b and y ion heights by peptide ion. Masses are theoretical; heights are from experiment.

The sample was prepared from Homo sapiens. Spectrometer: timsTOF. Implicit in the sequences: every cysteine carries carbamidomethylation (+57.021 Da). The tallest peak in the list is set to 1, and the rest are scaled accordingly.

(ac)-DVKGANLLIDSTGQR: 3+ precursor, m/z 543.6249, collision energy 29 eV
332.156 [1.00] y6^2+;
388.698 [0.93] y7^2+;
427.243 [0.43] b8^2+;
483.785 [0.34] b9^2+;
541.298 [0.64] b10^2+;
663.306 [0.34] y6;
776.390 [0.33] y7;
853.478 [0.06] b8;
966.562 [0.39] b9

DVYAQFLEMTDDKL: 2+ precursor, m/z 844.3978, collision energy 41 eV
378.166 [0.48] b3;
449.203 [0.20] b4;
490.251 [1.00] y4;
577.262 [0.27] b5;
591.298 [0.12] y5;
722.339 [0.47] y6;
851.382 [0.12] y7;
1111.534 [0.26] y9

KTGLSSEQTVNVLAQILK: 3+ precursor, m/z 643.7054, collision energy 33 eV
373.281 [0.53] y3;
466.738 [1.00] b9^2+;
501.340 [0.34] y4;
572.377 [0.48] y5;
574.320 [0.78] b6;
685.461 [0.79] y6;
703.362 [0.82] b7;
784.529 [0.79] y7;
831.421 [0.45] b8;
898.572 [0.74] y8;
932.468 [0.40] b9;
1031.537 [0.33] b10

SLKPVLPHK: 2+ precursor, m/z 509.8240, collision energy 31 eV
284.172 [0.50] y2;
329.218 [0.42] b3;
381.224 [0.78] y3;
426.271 [0.29] b4;
494.309 [0.33] y4;
525.340 [0.35] b5;
593.377 [0.27] y5;
638.424 [0.26] b6;
690.430 [1.00] y6;
735.476 [0.16] b7;
818.525 [0.34] y7

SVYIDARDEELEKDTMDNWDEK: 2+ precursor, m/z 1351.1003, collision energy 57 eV
350.171 [1.00] b3;
577.262 [0.14] y4;
691.305 [0.79] y5;
937.372 [0.62] y7;
1153.447 [0.29] y9;
1281.542 [0.64] y10

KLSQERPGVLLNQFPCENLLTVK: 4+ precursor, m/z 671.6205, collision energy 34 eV
329.218 [0.31] b3;
347.229 [0.34] y3;
460.313 [0.20] y4;
498.285 [0.34] b9^2+;
537.287 [0.46] y9^2+;
554.827 [1.00] b10^2+;
573.397 [0.13] y5;
611.369 [0.60] b11^2+;
668.391 [0.81] b12^2+;
687.440 [0.26] y6;
732.420 [0.63] b13^2+;
742.421 [0.20] b6;
805.954 [0.50] b14^2+;
816.483 [0.33] y7;
839.473 [0.28] b7;
976.513 [0.49] y8;
995.563 [0.22] b9;
1073.566 [0.47] y9;
1108.647 [0.04] b10;
1220.634 [0.09] y10;
1462.736 [0.27] y12

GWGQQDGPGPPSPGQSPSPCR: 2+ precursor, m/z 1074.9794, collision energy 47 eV
432.202 [0.51] y3;
557.247 [0.64] b5;
616.287 [1.00] y5;
672.274 [0.26] b6;
985.452 [0.47] y9;
1164.507 [0.87] b12

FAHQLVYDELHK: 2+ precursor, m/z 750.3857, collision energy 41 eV
284.172 [0.40] y2;
356.172 [0.27] b3;
484.230 [1.00] b4;
526.298 [0.75] y4;
597.314 [0.53] b5;
641.325 [0.90] y5;
696.383 [0.27] b6;
804.389 [0.29] y6;
903.457 [0.78] y7;
974.473 [0.52] b8;
1016.541 [0.63] y8;
1103.516 [0.89] b9;
1144.600 [0.25] y9;
1216.600 [0.19] b10

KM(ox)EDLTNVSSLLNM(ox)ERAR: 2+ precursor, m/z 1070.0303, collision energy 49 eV
678.335 [1.00] y5;
734.339 [0.39] b6;
792.378 [0.79] y6;
905.462 [0.54] y7;
1018.546 [0.88] y8;
1234.598 [0.29] b11;
1291.679 [0.42] y11;
1405.722 [0.63] y12

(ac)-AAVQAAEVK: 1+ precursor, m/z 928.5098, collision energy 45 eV
284.160 [0.28] b3;
375.224 [1.00] y3;
412.219 [0.47] b4;
446.261 [0.63] y4;
483.256 [0.92] b5;
517.298 [0.15] y5;
554.293 [0.71] b6;
645.357 [0.33] y6;
683.336 [0.32] b7;
782.404 [0.23] b8

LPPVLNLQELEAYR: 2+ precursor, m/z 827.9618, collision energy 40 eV
308.197 [0.54] b3;
407.265 [0.59] b4;
634.392 [0.82] b6;
651.346 [0.86] y5;
747.476 [0.91] b7;
780.389 [1.00] y6;
908.447 [0.79] y7;
1021.531 [0.81] y8;
1135.574 [0.38] y9;
1248.658 [0.67] y10;
1444.779 [0.13] y12

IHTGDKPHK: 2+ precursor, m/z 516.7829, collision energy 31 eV
251.150 [0.39] b2;
352.198 [0.39] b3;
381.224 [0.78] y3;
409.219 [0.44] b4;
509.319 [1.00] y4;
524.246 [0.62] b5;
624.346 [0.36] y5;
652.341 [0.48] b6;
681.368 [0.39] y6;
782.416 [0.49] y7

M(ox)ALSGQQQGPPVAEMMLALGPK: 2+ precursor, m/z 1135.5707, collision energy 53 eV
419.196 [0.77] b4;
485.308 [0.69] y5;
598.392 [0.88] y6;
604.276 [0.69] b6;
732.334 [1.00] b7;
1353.727 [0.61] y13;
1410.748 [0.56] y14

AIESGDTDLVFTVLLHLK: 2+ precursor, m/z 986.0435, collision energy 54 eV
260.197 [0.42] y2;
314.171 [0.38] b3;
397.256 [1.00] y3;
510.340 [0.51] y4;
573.251 [0.29] b6;
722.492 [0.45] y6;
789.326 [0.27] b8;
823.540 [0.49] y7;
902.410 [0.25] b9;
970.608 [0.48] y8;
1001.479 [0.35] b10;
1069.677 [0.25] y9;
1148.547 [0.13] b11;
1182.761 [0.06] y10;
1398.836 [0.14] y12